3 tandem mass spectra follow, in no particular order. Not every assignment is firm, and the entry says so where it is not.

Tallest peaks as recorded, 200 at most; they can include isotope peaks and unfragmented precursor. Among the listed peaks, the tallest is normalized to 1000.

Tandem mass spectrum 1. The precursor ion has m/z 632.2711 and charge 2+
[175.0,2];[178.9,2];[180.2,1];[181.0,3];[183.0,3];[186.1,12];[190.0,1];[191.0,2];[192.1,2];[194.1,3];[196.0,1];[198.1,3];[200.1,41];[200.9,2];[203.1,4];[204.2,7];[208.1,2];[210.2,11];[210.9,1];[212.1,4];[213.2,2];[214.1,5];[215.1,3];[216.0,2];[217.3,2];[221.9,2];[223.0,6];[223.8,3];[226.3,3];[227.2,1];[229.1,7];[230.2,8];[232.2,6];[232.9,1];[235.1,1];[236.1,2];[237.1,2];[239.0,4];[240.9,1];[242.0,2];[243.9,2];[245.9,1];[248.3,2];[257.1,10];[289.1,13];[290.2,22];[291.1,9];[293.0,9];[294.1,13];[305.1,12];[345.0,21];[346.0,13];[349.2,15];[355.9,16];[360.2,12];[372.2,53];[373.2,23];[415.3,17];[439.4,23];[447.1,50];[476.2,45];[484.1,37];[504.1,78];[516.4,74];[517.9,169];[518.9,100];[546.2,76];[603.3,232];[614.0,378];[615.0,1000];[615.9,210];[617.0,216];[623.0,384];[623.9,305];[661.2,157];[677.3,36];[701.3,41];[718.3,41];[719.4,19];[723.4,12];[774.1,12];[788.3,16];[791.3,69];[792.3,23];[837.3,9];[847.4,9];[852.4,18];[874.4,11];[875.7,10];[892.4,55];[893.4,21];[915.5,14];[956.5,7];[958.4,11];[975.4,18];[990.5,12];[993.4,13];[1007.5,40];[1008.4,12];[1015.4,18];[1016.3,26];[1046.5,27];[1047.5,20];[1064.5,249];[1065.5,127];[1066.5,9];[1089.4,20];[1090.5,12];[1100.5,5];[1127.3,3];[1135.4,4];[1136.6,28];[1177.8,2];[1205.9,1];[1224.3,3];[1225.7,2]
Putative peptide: [Carbamidomethyl]-AAGDTNNSWDR, likely
Ions assigned: 200.1 b2, 290.2 y2, 372.2 b4, 476.2 y3, 504.1 y8(2+), 546.2 y4-17, 623.0 prec-18(2+), 677.3 y5, 701.3 b7, 791.3 y6, 792.3 y6 iso1, 892.4 y7, 893.4 y7 iso1, 1007.5 y8, 1008.4 y8 iso1, 1046.5 y9-18, 1064.5 y9, 1065.5 y9 iso1

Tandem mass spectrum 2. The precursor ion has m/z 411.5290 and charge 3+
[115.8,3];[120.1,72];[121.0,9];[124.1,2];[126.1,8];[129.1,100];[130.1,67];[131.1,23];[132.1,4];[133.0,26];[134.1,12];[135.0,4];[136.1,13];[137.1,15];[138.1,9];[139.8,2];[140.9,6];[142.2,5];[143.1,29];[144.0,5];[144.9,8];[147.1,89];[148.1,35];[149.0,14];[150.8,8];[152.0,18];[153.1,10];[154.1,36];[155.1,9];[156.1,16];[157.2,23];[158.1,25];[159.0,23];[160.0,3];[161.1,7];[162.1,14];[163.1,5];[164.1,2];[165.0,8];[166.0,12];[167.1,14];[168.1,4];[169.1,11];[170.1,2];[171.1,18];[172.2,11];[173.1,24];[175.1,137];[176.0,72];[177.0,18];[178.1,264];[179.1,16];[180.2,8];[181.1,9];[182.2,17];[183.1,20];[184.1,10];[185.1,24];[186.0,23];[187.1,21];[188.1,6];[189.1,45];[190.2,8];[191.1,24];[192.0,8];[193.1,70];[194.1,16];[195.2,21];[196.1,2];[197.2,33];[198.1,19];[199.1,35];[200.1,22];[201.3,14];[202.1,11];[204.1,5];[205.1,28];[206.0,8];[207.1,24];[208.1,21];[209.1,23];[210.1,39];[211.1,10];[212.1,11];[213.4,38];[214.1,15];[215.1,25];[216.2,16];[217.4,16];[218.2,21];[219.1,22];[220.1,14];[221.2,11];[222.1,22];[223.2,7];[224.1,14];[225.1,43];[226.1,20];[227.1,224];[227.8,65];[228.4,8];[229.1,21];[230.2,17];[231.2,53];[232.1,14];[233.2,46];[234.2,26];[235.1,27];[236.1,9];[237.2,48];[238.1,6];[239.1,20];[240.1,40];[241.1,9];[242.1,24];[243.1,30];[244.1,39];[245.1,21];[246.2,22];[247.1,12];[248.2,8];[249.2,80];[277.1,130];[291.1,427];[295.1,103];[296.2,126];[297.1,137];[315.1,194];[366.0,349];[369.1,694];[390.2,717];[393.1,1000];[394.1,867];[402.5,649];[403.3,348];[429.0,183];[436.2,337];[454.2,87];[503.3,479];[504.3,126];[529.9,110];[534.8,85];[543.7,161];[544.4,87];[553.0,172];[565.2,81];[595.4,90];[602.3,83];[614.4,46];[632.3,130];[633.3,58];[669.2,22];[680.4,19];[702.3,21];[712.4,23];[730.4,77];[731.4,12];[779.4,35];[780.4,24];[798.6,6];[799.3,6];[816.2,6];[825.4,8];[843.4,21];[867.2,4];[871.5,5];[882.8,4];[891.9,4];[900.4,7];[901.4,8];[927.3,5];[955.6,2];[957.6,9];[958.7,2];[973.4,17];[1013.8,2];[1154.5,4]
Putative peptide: [Formyl]-C[Carbamidomethyl]KHFELGGEK, probable
Modified residues: formylation on the N-terminus and carbamidomethylation on C1
Formula: C53H81N15O17S
Bonds covered: 6 of 9
Protein: Large ribosomal subunit protein eL42A (RPL42A, P0CX27)
Protein's organism: Saccharomyces cerevisiae
Ions assigned: 120.1 immonium F, 129.1 y1-18, 147.1 y1, 189.1 b1, 315.1 y3-18, 366.0 b5(2+), 390.2 y4, 436.2 b3-18, 454.2 b3, 503.3 y5, 504.3 y5 iso1, 534.8 b9-18(2+), 543.7 b9(2+), 632.3 y6, 633.3 y6 iso1, 730.4 b5, 731.4 b5 iso1, 779.4 y7, 843.4 b6

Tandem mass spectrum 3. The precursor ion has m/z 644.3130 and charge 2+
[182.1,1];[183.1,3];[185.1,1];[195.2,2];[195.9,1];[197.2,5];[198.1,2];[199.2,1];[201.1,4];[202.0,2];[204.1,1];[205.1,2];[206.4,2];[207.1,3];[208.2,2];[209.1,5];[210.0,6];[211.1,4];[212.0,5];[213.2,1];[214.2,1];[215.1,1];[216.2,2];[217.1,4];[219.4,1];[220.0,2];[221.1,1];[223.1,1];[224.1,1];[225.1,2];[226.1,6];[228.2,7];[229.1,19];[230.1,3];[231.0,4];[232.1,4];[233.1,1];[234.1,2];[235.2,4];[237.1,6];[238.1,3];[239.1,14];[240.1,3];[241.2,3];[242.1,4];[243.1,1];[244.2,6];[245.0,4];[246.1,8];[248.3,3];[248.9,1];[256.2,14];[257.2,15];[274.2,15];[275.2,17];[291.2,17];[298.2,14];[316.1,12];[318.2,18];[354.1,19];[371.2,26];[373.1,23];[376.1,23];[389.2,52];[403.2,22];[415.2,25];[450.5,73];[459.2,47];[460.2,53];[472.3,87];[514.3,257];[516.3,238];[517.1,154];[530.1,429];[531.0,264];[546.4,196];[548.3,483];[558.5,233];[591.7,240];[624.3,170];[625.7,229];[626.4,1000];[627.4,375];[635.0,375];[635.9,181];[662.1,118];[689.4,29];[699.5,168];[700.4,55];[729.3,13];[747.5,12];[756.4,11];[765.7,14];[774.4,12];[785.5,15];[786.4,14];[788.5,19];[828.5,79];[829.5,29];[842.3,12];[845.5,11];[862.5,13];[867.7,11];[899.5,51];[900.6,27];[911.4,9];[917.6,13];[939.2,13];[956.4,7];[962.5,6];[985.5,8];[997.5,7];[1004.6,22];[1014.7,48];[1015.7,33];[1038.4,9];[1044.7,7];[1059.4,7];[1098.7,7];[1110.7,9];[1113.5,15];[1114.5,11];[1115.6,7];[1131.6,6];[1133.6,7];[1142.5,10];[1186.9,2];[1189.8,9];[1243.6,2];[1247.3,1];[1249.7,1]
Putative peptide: D[Carbamidomethyl]TDAEGKPLER, likely; or [Carbamidomethyl]-DTDAEGKPLER, unlikely
These differ only in where the modification sits.
Protein: Elongation factor 2 (EFT1, P32324)
Protein's organism: Saccharomyces cerevisiae
Ions assigned for the first candidate: 371.2 b3-18, 389.2 b3, 415.2 y7(2+), 450.5 y8(2+), 460.2 b4, 514.3 y4, 548.3 b10-18(2+), 558.5 y10(2+), 624.3 y5-18, 635.0 prec-18(2+), 699.5 y6, 700.4 y6 iso1, 828.5 y7, 829.5 y7 iso1, 899.5 y8, 900.6 y8 iso1, 1014.7 y9, 1015.7 y9 iso1

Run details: This sample is of Saccharomyces cerevisiae origin. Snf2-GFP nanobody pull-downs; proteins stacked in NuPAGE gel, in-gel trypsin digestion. Protein cleavage by trypsin. Acquisition was done on Orbitrap Fusion. Fragments were measured at unit resolution, so match them within 0.5 m/z.